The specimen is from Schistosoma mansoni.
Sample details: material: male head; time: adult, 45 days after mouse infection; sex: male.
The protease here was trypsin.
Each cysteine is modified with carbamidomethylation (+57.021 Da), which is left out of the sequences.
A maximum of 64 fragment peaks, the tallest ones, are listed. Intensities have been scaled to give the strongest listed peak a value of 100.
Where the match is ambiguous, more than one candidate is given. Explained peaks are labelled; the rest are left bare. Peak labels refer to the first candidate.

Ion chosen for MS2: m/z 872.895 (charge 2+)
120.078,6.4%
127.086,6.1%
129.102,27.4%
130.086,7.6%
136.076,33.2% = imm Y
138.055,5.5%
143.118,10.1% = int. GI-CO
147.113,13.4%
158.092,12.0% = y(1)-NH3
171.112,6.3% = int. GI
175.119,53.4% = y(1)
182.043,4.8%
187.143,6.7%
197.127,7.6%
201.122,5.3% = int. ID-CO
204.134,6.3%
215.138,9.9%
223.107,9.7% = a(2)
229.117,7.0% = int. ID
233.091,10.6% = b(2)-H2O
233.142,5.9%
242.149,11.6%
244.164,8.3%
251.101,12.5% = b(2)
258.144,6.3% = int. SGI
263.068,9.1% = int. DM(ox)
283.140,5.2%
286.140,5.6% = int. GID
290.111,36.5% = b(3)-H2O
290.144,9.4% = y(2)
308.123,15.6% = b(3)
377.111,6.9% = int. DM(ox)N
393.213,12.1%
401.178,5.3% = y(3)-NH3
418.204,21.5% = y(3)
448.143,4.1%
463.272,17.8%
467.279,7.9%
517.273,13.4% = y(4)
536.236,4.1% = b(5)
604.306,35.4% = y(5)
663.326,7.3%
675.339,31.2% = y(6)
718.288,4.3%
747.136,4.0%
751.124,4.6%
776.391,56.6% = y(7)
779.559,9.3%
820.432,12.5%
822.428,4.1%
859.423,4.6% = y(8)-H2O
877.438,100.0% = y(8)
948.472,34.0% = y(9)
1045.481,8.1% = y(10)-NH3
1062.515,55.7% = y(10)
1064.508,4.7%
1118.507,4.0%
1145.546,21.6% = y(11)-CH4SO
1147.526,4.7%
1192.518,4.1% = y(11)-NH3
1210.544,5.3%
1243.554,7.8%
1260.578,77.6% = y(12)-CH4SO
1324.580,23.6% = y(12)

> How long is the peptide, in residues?
16 residues in total.

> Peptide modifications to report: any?
Yes. Reportable: oxidation on M6.

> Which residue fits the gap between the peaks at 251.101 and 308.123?
A residue mass of 57.021, that of glycine (G), matches the observed gap of 57.022.

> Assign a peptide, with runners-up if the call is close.
YSGIDM(ox)NATTASVQDR - firm, 99%

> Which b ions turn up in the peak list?
b2, b3 and b5.

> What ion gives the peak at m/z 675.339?
The identity of the m/z 675.339 peak is y(6): the last 6 residues (ASVQDR), charge 1+.